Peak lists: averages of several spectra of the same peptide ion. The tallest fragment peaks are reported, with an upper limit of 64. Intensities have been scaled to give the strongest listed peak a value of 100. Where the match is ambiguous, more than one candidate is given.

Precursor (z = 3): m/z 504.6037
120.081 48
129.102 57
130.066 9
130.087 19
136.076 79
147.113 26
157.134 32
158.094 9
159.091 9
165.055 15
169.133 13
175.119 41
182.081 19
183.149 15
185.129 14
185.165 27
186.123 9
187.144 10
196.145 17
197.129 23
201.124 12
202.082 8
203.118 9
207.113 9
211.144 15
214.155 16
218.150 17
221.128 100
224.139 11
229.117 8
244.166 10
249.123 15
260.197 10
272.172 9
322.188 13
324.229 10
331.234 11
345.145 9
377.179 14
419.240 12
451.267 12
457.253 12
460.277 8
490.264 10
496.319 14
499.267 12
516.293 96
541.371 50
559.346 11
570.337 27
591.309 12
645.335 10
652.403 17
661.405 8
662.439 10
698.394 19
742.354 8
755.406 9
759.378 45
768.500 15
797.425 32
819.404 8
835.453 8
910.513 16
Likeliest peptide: ALVEYTHQLGQPR
ID confidence: 0.99
Chemical formula: C67H106N20O20; Calculated monoisotopic mass: 1510.7892 Da; Explained intensity: 20%; Bond coverage: 7 of 12; Protein: RecBCD enzyme subunit RecC (recC, P07648); Taxon: Escherichia coli
Peak assignments:
mz,ion
175.119,y_1
272.172,y_2
457.253,y_4
570.337,y_5
698.394,y_6
835.453,y_7
185.129,b_2
158.094,y_1-NH3
157.134,a_2
136.076,imm. Y

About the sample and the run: In terms of species, the sample is from Escherichia coli. Precursors were fragmented using HCD.